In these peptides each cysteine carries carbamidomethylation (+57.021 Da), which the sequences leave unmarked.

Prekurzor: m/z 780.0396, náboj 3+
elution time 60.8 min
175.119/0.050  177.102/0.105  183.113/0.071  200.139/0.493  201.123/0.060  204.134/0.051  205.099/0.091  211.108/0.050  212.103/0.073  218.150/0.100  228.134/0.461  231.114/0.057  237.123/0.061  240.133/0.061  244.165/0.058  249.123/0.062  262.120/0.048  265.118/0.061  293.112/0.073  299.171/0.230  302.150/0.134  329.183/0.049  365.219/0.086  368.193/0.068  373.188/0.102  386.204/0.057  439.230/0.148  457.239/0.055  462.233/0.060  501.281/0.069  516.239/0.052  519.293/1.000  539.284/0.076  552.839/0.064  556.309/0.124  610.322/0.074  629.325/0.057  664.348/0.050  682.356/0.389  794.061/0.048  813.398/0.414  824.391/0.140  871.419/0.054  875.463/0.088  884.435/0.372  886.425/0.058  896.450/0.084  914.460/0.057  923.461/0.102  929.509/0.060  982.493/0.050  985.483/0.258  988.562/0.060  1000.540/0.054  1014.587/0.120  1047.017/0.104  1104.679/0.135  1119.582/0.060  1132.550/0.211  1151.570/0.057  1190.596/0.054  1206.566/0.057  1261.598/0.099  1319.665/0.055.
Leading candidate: NLASAVAGETYEFTAMYPGFAK
Confidence: 99%
Modifications: none | Molecular formula: C107H156N24O33S | Theoretical neutral mass: 2337.0987 Da | Precursor mass error: -0.8 ppm | Cleavages seen: 14 of 21 | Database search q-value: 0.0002 | Protein match: Rubrerythrin (Rr) (FRAAL5116, Q0RFI7) | Residues: 82-103 | Precursor neutral mass: 2337.097 Da | Residues the ladder does not order: N1-L2, A7-T10, A15-M16, P18-G19, A21-K22
Peaks accounted for:
mz,ion
177.102,int(GF-CO)
183.113,y3++
200.139,a2
201.123,y2-NH3
205.099,int(GF)
211.108,b2-NH3
218.150,y2
228.134,b2
231.114,int(FT-H2O)
237.123,int(TY-CO)
249.123,int(FT)
265.118,int(TY)
293.112,int(YE)
299.171,b3
302.150,int(PGF)
329.183,int(ASAV)
365.219,y3
368.193,b4-H2O
373.188,int(PGFA)
386.204,b4
439.230,b5-H2O
457.239,b5
519.293,y5
539.284,b6-NH3
556.309,b6
610.322,b7-NH3
682.356,y6
884.435,y8
896.450,b10-H2O
914.460,b10
985.483,y9
1132.550,y10
1206.566,b12
1261.598,y11

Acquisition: The origin of the sample is Frankia alni. Sample details: strain: ACN14a. Proteolytic enzyme: trypsin. Spectra from Q Exactive HF.